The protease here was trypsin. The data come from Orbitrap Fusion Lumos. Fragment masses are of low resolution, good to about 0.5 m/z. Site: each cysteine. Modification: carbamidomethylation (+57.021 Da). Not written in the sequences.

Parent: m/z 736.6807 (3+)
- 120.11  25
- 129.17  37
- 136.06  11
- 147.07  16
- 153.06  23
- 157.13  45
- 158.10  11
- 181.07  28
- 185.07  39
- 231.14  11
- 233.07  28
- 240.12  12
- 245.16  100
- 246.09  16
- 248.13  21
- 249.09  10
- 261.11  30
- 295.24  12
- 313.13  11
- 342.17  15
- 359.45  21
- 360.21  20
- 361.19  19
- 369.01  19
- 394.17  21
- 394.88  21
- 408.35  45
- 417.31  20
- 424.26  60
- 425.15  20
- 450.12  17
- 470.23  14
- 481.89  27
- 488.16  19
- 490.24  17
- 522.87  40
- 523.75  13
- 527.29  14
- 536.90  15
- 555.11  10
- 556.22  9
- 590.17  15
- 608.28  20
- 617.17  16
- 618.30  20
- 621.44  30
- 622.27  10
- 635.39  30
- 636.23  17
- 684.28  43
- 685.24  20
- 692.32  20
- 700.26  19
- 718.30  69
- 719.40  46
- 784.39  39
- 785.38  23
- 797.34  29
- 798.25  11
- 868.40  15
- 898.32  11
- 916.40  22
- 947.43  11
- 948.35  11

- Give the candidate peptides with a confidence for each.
  KEETFTPM(ox)PSPYYMELTK 99%

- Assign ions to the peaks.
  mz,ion
120.11,immonium F
129.17,y1-H2O
136.06,immonium Y
147.07,y1
231.14,y2-NH3
240.12,b2-H2O
248.13,y2
417.31,b7++
470.23,b4-H2O
488.16,b4
490.24,y4
522.87,y8++
618.30,b5-NH3
621.44,y5
622.27,y5 13C
635.39,b5
718.30,b6-H2O
784.39,y6
785.38,y6 13C
947.43,y7

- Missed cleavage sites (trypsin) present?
  Missed sites: 1, after K1.